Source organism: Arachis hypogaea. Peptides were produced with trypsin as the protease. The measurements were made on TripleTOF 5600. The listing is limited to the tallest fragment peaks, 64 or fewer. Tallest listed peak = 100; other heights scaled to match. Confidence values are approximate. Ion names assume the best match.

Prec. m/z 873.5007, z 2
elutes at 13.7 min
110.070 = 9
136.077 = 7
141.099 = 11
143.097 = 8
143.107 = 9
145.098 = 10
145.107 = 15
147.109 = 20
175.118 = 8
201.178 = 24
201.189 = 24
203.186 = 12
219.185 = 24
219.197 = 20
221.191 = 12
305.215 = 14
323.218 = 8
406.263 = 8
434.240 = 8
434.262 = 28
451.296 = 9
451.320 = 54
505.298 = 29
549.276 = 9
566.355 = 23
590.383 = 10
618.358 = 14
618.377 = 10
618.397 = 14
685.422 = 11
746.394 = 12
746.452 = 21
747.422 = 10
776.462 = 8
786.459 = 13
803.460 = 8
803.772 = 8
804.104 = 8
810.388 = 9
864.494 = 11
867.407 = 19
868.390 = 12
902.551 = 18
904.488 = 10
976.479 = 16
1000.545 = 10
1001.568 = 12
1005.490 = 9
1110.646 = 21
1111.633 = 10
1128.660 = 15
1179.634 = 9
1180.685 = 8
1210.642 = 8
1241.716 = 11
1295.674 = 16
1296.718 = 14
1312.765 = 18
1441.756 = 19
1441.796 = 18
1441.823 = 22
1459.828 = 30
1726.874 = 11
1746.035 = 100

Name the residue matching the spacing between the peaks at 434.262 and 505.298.
Subtraction gives 71.036, which matches the residue mass of alanine (A) (71.037).

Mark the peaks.
136.077	imm(Y)
305.215	tag ion
406.263	a1
434.262	b1
451.320	y1
505.298	b2
566.355	y2
590.383	a3
618.377	b3
803.460	b5
864.494	p-H2O²⁺
904.488	b6
1000.545	y6
1241.716	y8
1295.674	b9
1312.765	y9

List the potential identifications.
[+304.2054]-EAIQGTYIDK[+304.2054]
Probability correct: 0.99
Alternative assignments: none

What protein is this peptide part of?
Small ribosomal subunit protein uS17 (Ahy_A03g012524, A0A445DTK9), residues 48 to 57 (other genes whose proteins hold it: 1).